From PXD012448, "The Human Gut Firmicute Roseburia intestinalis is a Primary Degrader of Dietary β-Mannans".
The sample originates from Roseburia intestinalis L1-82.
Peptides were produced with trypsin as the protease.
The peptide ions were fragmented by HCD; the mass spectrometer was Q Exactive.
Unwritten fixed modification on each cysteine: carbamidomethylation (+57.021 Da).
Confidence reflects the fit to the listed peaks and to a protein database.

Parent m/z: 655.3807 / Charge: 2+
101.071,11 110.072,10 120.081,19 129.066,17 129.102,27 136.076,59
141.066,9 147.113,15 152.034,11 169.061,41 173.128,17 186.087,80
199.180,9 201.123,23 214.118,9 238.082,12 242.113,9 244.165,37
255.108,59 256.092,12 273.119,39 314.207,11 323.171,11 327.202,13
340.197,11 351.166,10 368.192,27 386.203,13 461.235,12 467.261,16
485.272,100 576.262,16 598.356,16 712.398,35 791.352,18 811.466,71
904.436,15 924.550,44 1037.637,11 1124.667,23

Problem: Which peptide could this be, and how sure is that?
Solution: GQSLIVNLPGSPK [almost certain, 99%]

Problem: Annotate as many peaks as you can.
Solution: 101.07 = Q immonium, 129.10 = y(1)-H2O, 147.11 = y(1), 169.06 = b(2)-NH3, 173.13 = internal SL-CO, 186.09 = b(2), 201.12 = internal SL, 214.12 = internal VN, 242.11 = internal PGS, 244.17 = y(2), 255.11 = b(3)-H2O, 256.09 = b(3)-NH3, 273.12 = b(3), 314.21 = internal SLI, 327.20 = internal IVN, 368.19 = b(4)-H2O, 386.20 = b(4), 467.26 = y(5)-H2O, 485.27 = y(5), 598.36 = b(6), 712.40 = b(7), 811.47 = y(8), 924.55 = y(9), 1037.64 = y(10), 1124.67 = y(11)

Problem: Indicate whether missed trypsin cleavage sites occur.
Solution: Missed cleavages: none.

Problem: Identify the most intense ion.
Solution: You are looking at y(5) at m/z 485.272, which corresponds to the last 5 residues (PGSPK), charge 1+.

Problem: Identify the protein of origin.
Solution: Molybdenum cofactor synthesis domain protein (mog, C7GB17), residues 124 to 136.

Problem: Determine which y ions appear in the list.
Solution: y1, y2, y5, y8, y9, y10 and y11.